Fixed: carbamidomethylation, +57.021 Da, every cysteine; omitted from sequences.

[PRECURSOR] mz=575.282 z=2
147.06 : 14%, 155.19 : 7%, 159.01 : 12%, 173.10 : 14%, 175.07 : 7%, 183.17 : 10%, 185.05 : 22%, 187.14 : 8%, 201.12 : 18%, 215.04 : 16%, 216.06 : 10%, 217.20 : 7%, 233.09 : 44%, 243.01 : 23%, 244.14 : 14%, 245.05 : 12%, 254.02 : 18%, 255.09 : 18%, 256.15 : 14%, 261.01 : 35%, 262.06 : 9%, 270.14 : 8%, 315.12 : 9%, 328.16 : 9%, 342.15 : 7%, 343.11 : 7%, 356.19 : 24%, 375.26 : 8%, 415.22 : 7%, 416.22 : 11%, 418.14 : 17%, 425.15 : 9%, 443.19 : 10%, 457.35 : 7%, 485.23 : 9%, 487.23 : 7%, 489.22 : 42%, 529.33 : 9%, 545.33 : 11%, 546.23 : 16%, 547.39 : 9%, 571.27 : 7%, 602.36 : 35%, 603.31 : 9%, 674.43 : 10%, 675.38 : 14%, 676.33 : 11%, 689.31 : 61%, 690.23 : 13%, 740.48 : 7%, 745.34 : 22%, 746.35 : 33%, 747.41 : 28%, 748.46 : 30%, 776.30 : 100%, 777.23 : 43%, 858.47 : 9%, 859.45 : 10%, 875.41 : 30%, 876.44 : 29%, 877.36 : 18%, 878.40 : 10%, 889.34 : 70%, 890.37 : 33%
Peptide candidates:
1) EMLSSLANER: 0.99
Modified residues: none; Elemental formula: C46H80N14O18S; Calculated monoisotopic mass: 1148.5496 Da; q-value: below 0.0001; Protein's organism: Filifactor alocis; Order not fixed by the main ion series: E1-M2, N8-E9
Peak annotations:
147.06 : 14% unknown, 155.19 : 7% unknown, 159.01 : 12% unknown, 173.10 : 14% unknown, 175.07 : 7% y1, 183.17 : 10% unknown, 185.05 : 22% unknown, 187.14 : 8% unknown, 201.12 : 18% unknown, 215.04 : 16% unknown, 216.06 : 10% unknown, 217.20 : 7% unknown, 233.09 : 44% a2, 243.01 : 23% b2-H2O, 244.14 : 14% unknown, 245.05 : 12% unknown, 254.02 : 18% unknown, 255.09 : 18% unknown, 256.15 : 14% unknown, 261.01 : 35% b2, 262.06 : 9% unknown, 270.14 : 8% unknown, 315.12 : 9% unknown, 328.16 : 9% unknown, 342.15 : 7% unknown, 343.11 : 7% unknown, 356.19 : 24% b3-H2O, 375.26 : 8% unknown, 415.22 : 7% unknown, 416.22 : 11% unknown, 418.14 : 17% y3, 425.15 : 9% unknown, 443.19 : 10% b4-H2O, 457.35 : 7% unknown, 485.23 : 9% unknown, 487.23 : 7% unknown, 489.22 : 42% y4, 529.33 : 9% unknown, 545.33 : 11% unknown, 546.23 : 16% unknown, 547.39 : 9% unknown, 571.27 : 7% unknown, 602.36 : 35% y5, 603.31 : 9% y5 13C, 674.43 : 10% unknown, 675.38 : 14% unknown, 676.33 : 11% unknown, 689.31 : 61% y6, 690.23 : 13% y6 13C, 740.48 : 7% unknown, 745.34 : 22% unknown, 746.35 : 33% unknown, 747.41 : 28% unknown, 748.46 : 30% unknown, 776.30 : 100% y7, 777.23 : 43% y7 13C, 858.47 : 9% unknown, 859.45 : 10% unknown, 875.41 : 30% unknown, 876.44 : 29% unknown, 877.36 : 18% unknown, 878.40 : 10% unknown, 889.34 : 70% y8, 890.37 : 33% y8 13C

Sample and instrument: Material from Filifactor alocis was analysed. Recorded for this sample: material: cells; medium: fastidious anaerobe agar; time: 3 days; extract: tryptic digest (PreOmics iST). Digest: trypsin. Mass spectrometer: Orbitrap Fusion. Fragmentation method: HCD. Fragment masses are of low resolution, good to about 0.5 m/z.